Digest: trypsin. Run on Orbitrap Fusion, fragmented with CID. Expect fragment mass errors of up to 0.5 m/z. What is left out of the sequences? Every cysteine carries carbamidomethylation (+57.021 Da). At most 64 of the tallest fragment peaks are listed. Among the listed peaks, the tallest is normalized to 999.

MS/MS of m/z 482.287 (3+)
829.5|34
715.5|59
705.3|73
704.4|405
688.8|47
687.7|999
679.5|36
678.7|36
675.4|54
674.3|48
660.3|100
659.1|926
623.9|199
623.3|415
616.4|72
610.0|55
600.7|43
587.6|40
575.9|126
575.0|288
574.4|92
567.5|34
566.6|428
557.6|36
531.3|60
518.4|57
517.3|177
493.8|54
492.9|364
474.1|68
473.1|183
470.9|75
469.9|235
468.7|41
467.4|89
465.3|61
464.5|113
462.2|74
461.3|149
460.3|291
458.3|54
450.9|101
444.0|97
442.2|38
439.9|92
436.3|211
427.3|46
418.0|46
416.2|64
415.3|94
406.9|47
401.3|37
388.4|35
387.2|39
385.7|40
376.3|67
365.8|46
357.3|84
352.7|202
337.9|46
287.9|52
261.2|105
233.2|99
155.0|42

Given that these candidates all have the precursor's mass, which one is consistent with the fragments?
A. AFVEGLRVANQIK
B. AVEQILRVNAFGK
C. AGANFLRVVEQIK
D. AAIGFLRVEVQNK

The answer is C, AGANFLRVVEQIK.

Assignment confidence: 99%
Peak labels: y4 = 517.3 | y5 = 616.4 | y6 = 715.5 | y7++ = 436.3 | y8++ = 492.9 | y9++ = 566.6 | y10++ = 623.3 | y11++ = 659.1 | y11+++ = 439.9 | y12++ = 687.7 | b6 = 574.4 | b7++ = 365.8 | b8 = 829.5 | b8++ = 415.3 | y4 isotope = 518.4